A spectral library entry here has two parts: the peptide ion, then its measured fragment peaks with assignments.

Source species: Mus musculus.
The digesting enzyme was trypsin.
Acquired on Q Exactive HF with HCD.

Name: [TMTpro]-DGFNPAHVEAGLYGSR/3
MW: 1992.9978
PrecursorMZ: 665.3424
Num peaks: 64
110.072 100 immonium H
112.088 3 immonium R-NH3
120.081 15 immonium F
136.076 6 immonium Y
138.067 2
141.103 2
158.093 4 y1-NH3
164.119 3
175.120 13 y1
209.104 3 int. AH
209.140 14 int. HV-CO
230.171 6
233.181 3
237.135 9 int. HV
245.125 2 y2-NH3
258.110 2 int. EAG
276.217 2
289.667 3
302.147 5 y3-NH3
305.214 4 whole tag
306.157 5 int. PAH
319.173 4 y3
325.188 2
347.225 21
348.168 4
353.183 3
360.757 2
369.692 3
371.194 3 int. EAGL
383.776 2
388.289 2
418.219 3
419.293 3
420.242 10 b1
437.216 2 int. AHVE
445.224 3
451.321 4
465.211 7 y4-NH3
477.264 20 b2
482.237 4 y4
508.270 3
522.267 6 b7(2+)
544.780 5 y10(2+)
596.339 8 a3
607.324 3
624.334 29 b3
652.344 11 y6
684.872 2
693.354 2
710.383 7 a4
723.381 26 y7
737.374 3
738.377 89 b4
807.435 4 a5
834.413 5 y8-H2O
835.431 9 b5
852.424 42 y8
878.473 10 a6
889.443 2 b6-NH3
906.468 31 b6
951.493 40 y9
1088.552 22 y10
1159.590 5 y11
1256.642 9 y12
Confidence: 0.99

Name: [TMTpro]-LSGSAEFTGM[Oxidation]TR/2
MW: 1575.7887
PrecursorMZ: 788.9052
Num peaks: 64
110.072 11
112.088 5 immonium R-NH3
120.082 6 immonium F
158.093 5 y1-NH3
175.120 25 y1
210.088 5
230.171 20
233.181 7
238.083 9
259.141 13 y2-NH3
276.167 10 y2
276.217 6
284.136 14
305.215 19 whole tag
348.257 10
366.142 4
390.211 7
390.305 10 a1
416.226 5 y4-CH4SO
418.300 23 b1
419.259 4
423.164 8
448.286 5
451.321 12
490.299 6
505.333 8 b2
522.233 5
591.348 4
649.387 4 b4
664.344 14 y6-CH4SO
669.870 4
675.373 9
720.425 7 b5
723.371 4
734.891 5
747.900 5
756.402 4
756.906 100 precursor-CH4SO(2+)
771.402 4
821.473 5 a6
824.467 5
849.468 16 b6
951.457 4 y9-CH4SO
959.483 10
996.536 7 b7
1008.478 12 y10-CH4SO
1095.511 25 y11-CH4SO
1208.602 4
1283.638 10 b10-H2O
1313.655 4
1338.654 5
1339.662 7
1340.665 10
1350.669 4
1351.669 18
1352.667 25
1355.676 36
1356.681 45
1357.685 49
1385.674 7
1386.677 8
1416.663 4
1419.670 4
1420.671 6
Confidence: 0.99

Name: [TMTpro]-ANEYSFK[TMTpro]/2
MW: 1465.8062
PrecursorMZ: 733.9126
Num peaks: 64
173.150 10
175.119 7
230.171 95
232.177 9
233.181 11
244.093 9 int. NE
248.194 8
304.231 6
305.215 63 whole tag
348.257 35 a1
376.252 94 b1
388.288 15
393.279 5
407.157 5 int. NEY
450.317 6
451.321 87 y1
462.301 9 a2
489.336 10
490.296 43 b2
491.280 5
508.343 10
591.344 31 a3
598.390 62 y2
603.380 16
618.335 6
619.339 100 b3
622.386 9
667.412 5 y3-H2O
685.423 83 y3
716.465 10
724.907 5 precursor-H2O(2+)
725.399 7 precursor-NH3(2+)
751.430 9
754.408 35 a4
782.403 80 b4
841.440 12 a5
845.508 7
848.487 45 y4
851.425 17 b5-H2O
869.435 57 b5
970.500 6
977.529 14 y5
978.560 5
988.509 18 a6
998.494 20 b6-H2O
1008.490 6
1016.504 22 b6
1034.517 11
1080.527 5
1091.573 25 y6
1162.611 19
1237.654 21
1281.671 5
1291.670 7
1292.669 14
1294.673 14
1304.688 6
1305.681 21
1306.681 30
1308.689 13
1309.690 64
1310.693 72
1311.696 81
1311.771 12
Confidence: 0.99

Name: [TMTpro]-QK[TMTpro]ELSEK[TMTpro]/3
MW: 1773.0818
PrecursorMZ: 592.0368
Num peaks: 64
173.150 7
230.171 67
233.181 8
248.194 6
305.215 28 whole tag
388.289 17
405.279 9 a1
433.274 32 b1
451.321 36 y1
483.816 6
497.814 26 b3(2+)
540.358 6
554.356 10 b4(2+)
562.354 6 y2-H2O
580.365 15 y2
597.872 7 b5(2+)
662.394 9 b6(2+)
667.397 42 y3
671.418 7 y6(2+)
710.459 8
735.448 15
772.969 21
780.482 22 y4
794.977 7
800.482 8
801.483 11
806.491 11
806.985 30
807.484 35
808.988 52
809.490 82
809.992 100
837.495 8
839.502 12
909.525 17 y5
950.580 8
951.583 8
952.588 12
1167.659 6
1168.660 12
1185.707 6
1313.761 6
1314.769 7
1315.768 8
1371.793 6
1387.804 7
1388.806 12
1389.812 15
1433.822 6
1434.822 7
1435.798 6
1441.833 5
1442.821 8
1445.839 11
1446.837 13
1449.836 6
1451.825 27
1453.819 17
1457.838 9
1459.839 46
1461.850 47
1463.859 76
1465.857 50
1491.851 7
Confidence: 0.90
Not ruled out: [TMTpro]-QK[TMTpro]EISEK[TMTpro] 0.05